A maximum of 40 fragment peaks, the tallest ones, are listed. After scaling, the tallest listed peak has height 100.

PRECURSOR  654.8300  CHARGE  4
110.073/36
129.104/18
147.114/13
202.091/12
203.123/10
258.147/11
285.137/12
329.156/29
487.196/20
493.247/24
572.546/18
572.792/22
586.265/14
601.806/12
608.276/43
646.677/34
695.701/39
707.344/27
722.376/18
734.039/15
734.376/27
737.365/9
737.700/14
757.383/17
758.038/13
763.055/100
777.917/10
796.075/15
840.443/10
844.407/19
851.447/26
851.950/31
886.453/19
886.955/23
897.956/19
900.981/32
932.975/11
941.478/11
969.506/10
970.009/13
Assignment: MVVSDFHVFVRDVLQHVDSMQK (fairly high)
Modified residues: none
Formula: C116H182N32O33S2
Theoretical neutral mass: 2615.2988 Da
Bonds covered: 13 of 21
Residues whose order the peaks leave open: M1-V2, V10-Q15, S19-Q21
Marked peaks: y1 at 147.114, y4 at 493.247, y5 at 608.276, y6 at 707.344, y7 at 844.407, y13++ at 777.917, y14++ at 851.447, y15++ at 900.981, y16++ at 969.506, y16+++ at 646.677, y17+++ at 695.701, y18+++ at 734.039, y19+++ at 763.055, y19++++ at 572.546, y20+++ at 796.075, y1-H2O at 129.104, y2-NH3 at 258.147, b13-H2O++ at 757.383, a2 at 203.123, int(FH) at 285.137, int(SDFH) at 487.196, imm(H) at 110.073, y19++++ iso1 at 572.792, y18+++ iso1 at 734.376, y14++ iso1 at 851.950, y16++ iso1 at 970.009

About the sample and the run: The analysed material came from Homo sapiens. Peptides were produced with trypsin as the protease. The fragmentation method was HCD.